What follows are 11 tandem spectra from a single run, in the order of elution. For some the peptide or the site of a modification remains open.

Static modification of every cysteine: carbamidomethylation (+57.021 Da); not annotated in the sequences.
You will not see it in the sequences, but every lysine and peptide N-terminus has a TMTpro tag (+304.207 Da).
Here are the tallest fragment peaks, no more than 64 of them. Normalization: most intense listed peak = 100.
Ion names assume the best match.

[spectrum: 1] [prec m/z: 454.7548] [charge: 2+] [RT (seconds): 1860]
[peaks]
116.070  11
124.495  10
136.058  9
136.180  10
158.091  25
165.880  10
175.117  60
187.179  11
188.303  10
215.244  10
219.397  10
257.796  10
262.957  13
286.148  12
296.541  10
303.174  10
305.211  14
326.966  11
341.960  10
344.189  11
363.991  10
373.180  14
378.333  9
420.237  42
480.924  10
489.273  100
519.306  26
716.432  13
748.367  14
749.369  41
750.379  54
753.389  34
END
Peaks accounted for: no ion series assigned
Candidate peptides: none found

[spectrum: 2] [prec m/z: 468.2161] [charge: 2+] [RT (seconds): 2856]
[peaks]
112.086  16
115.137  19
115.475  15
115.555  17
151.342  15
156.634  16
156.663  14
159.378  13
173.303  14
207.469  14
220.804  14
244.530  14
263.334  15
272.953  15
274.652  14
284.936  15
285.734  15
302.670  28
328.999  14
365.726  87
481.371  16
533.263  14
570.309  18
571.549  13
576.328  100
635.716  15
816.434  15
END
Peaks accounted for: no ion series assigned
Candidate peptides: unknown

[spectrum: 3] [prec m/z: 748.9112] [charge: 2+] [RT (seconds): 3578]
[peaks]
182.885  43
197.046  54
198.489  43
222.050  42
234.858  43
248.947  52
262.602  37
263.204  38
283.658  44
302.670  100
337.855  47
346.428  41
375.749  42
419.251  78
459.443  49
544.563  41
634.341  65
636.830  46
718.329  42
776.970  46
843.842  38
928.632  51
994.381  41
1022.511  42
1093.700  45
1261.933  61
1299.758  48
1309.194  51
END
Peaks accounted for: no ion series assigned
Candidate peptides: unknown

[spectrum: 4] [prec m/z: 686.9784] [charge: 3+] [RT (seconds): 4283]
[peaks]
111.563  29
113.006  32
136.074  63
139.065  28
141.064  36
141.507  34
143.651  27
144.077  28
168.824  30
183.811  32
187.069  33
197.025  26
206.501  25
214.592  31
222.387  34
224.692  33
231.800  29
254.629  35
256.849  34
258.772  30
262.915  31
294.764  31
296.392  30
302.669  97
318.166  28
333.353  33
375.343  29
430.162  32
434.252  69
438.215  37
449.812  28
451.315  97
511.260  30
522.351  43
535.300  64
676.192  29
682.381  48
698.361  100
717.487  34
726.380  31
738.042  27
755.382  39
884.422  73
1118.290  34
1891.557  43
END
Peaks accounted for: [(136.074, "Imm-Y"), (434.252, "b1"), (451.315, "y1"), (522.351, "y2"), (535.300, "b2"), (682.381, "y3"), (698.361, "b3"), (755.382, "b4"), (884.422, "b5")]
Candidate peptides:
  ETYGEM[Oxidation]ADCCAK, probability 99%

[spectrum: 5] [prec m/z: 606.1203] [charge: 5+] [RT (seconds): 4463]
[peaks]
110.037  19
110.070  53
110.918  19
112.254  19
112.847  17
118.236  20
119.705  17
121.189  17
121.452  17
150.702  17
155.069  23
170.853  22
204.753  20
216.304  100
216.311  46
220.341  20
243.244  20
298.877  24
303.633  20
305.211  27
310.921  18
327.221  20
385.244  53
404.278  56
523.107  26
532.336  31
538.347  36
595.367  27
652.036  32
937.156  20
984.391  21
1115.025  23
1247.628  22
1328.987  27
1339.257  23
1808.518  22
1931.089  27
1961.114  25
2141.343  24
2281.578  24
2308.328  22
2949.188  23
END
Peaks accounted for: [(110.070, "Imm-H"), (305.211, "intact tag"), (404.278, "b1"), (532.336, "b2"), (538.347, "y2"), (595.367, "y3"), (652.036, "y12 3+")]
Candidate peptides:
  VQTS[Phospho]LCPAHQDKLQHGSK, probability 40%
  VQT[Phospho]SLCPAHQDKLQHGSK, probability 30%
Too few site-determining ions to place the modification firmly.

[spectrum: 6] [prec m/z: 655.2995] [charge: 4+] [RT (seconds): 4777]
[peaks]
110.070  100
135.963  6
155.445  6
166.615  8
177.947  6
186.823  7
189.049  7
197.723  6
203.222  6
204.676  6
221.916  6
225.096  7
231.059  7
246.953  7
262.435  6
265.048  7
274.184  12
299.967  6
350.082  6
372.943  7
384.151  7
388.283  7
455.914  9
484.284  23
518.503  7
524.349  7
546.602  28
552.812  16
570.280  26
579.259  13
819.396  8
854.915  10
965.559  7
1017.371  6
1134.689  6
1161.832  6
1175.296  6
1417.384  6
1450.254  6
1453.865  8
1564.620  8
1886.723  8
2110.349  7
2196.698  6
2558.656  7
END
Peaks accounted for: no ion series assigned
Candidate peptides: no reliable match

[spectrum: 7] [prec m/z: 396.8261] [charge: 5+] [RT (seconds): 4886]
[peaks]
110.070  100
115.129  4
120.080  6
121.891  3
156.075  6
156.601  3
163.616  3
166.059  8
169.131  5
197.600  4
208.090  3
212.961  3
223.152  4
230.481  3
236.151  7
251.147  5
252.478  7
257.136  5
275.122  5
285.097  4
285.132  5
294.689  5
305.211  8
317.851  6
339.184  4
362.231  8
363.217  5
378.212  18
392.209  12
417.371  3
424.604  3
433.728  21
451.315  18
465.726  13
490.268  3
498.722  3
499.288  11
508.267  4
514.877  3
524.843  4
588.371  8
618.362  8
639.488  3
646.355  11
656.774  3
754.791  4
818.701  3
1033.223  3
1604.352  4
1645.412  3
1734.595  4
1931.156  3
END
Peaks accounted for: [(110.070, "Imm-H"), (120.080, "Imm-F"), (223.152, "int. IH-CO"), (251.147, "int. IH"), (257.136, "int. HF-CO"), (275.122, "int. HH"), (285.097, "int. HM[Oxidation]"), (285.132, "int. HF"), (294.689, "y2 2+"), (305.211, "intact tag"), (362.231, "b1"), (363.217, "y3 2+"), (392.209, "b4 2+"), (451.315, "y1"), (465.726, "b5 2+"), (499.288, "b2"), (588.371, "y2"), (618.362, "a3"), (646.355, "b3")]
Candidate peptides:
  GHFHM[Oxidation]IVIHHK, probability 98%

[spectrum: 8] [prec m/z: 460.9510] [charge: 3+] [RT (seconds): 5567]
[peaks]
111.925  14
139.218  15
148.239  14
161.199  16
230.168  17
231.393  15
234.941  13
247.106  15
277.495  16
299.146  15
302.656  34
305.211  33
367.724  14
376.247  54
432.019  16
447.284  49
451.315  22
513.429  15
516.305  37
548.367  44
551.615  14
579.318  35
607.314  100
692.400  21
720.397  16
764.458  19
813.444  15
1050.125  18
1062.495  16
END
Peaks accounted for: [(305.211, "intact tag"), (376.247, "b1"), (447.284, "b2"), (451.315, "y1"), (548.367, "y2"), (579.318, "a3"), (607.314, "b3"), (692.400, "a4"), (720.397, "b4")]
Candidate peptides:
  AACLLPK, probability 98%

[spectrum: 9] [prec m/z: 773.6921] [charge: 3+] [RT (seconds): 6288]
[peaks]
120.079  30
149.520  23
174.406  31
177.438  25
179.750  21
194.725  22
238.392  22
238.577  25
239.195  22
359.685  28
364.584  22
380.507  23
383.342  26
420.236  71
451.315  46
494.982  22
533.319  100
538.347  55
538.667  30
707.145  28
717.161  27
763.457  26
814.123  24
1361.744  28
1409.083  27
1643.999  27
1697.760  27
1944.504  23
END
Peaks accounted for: [(120.079, "Imm-F"), (420.236, "b1"), (451.315, "y1"), (533.319, "b2"), (538.347, "y2"), (763.457, "y5-H3PO4")]
Candidate peptides:
  DIPNM[Oxidation]FM[Oxidation]DSAGS[Phospho]VSK, probability 55%
  DIPNM[Oxidation]FM[Oxidation]DS[Phospho]AGSVSK, probability 5%
Too few site-determining ions to place the modification firmly.

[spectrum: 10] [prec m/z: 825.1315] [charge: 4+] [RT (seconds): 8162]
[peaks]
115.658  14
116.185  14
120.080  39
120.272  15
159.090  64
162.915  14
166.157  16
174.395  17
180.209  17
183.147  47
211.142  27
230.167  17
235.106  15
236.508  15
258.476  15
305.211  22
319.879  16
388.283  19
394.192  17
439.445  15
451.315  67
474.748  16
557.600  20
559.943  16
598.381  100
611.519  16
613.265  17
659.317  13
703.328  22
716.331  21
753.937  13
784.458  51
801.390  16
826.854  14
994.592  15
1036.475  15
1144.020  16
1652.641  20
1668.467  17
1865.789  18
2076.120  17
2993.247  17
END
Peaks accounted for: [(120.080, "Imm-F"), (159.090, "Imm-W"), (451.315, "y1"), (598.381, "y2"), (784.458, "y3"), (994.592, "y5")]
Candidate peptides:
  GCSSRRESQDGLS[Phospho]S[Phospho]FGQPLWFK, probability 10%
  GCSSRRES[Phospho]QDGLS[Phospho]SFGQPLWFK, probability 5%
  GCSSRRES[Phospho]QDGLSS[Phospho]FGQPLWFK, probability 5%
  GCS[Phospho]SRRES[Phospho]QDGLSSFGQPLWFK, probability 5%
Too few site-determining ions to place the modification firmly.

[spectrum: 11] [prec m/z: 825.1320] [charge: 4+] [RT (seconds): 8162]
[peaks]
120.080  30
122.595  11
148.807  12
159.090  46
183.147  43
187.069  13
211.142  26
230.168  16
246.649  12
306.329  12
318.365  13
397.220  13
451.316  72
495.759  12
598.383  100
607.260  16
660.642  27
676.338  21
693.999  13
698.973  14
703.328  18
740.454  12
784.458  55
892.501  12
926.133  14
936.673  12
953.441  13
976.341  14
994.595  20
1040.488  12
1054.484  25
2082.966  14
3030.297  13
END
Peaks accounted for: [(120.080, "Imm-F"), (159.090, "Imm-W"), (211.142, "int. PL"), (397.220, "int. PLW"), (451.316, "y1"), (495.759, "b6-H3PO4 2+"), (598.383, "y2"), (784.458, "y3"), (994.595, "y5")]
Candidate peptides:
  GCS[Phospho]SRRES[Phospho]QDGLSSFGQPLWFK, probability 5%
  GCSS[Phospho]RRES[Phospho]QDGLSSFGQPLWFK, probability 5%
  GCS[Phospho]SRRESQDGLS[Phospho]SFGQPLWFK, probability 5%
  GCSS[Phospho]RRESQDGLS[Phospho]SFGQPLWFK, probability 5%
Too few site-determining ions to place the modification firmly.

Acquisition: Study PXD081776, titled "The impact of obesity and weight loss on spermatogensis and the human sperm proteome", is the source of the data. Source species: Homo sapiens. Sonication, trypsin digestion (S-trap), TMTpro labelling with global internal standard, Fe(III)-NTA phosphopeptide enrichment, high-pH fractionation, nanoLC (180 min gradient) on Q Exactive HF-X. The digestion used trypsin. The spectra were recorded with HCD fragmentation.